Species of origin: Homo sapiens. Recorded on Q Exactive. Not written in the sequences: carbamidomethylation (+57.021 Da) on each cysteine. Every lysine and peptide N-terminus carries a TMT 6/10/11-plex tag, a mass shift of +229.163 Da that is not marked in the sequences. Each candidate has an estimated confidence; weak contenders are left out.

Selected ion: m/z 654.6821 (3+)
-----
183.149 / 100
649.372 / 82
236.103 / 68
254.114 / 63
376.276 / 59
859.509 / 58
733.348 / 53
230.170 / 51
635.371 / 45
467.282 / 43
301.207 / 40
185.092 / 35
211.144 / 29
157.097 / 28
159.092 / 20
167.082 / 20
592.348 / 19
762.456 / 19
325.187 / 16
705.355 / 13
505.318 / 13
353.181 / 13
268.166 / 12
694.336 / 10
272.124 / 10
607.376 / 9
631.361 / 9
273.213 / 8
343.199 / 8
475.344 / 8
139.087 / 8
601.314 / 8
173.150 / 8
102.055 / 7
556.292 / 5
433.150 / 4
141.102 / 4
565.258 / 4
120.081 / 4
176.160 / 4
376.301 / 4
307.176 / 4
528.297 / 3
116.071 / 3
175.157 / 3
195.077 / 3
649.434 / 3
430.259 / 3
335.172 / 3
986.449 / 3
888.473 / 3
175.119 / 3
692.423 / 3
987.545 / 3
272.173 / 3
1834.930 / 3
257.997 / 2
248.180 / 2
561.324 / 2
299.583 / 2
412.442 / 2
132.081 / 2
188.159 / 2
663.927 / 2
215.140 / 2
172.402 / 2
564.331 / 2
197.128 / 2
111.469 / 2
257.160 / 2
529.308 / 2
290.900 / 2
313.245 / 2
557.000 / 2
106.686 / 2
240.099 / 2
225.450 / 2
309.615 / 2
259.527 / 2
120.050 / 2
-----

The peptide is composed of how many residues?
Peptide length = 15 residues.

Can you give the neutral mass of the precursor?
It is 1961.024 Da, since (m/z − 1.00728) × 3 gives that value.

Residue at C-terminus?
The residue is lysine (K).

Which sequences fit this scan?
APS(ph)PAPSSVPLGSEK (prob. 0.99)

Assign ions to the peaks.
y1 (376.276), y2 (505.318), y3 (592.348), y4 (649.372), y4++ (325.187), y5 (762.456), y6 (859.509), y6++ (430.259), b1 (301.207), b3 (565.258), b5 (733.348), y4-H2O (631.361), b3-H3PO4 (467.282), b4-H3PO4 (564.331), b5-H3PO4 (635.371), b8-H2O (986.449), a1 (273.213), a5 (705.355), int. PS-CO (157.097), int. PS-H2O (167.082), int. PL-CO (183.149), int. PS (185.092), int. VP (197.128), int. PL (211.144), int. PSS-H2O (254.114), int. PLG (268.166), int. PSS (272.124), int. PAPS (353.181), int. PS(ph)PA (433.150), imm(E) (102.055), cleaved tag (230.170)

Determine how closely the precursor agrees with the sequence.
Using the theoretical m/z of 654.6832, one obtains an error of -1.6 ppm.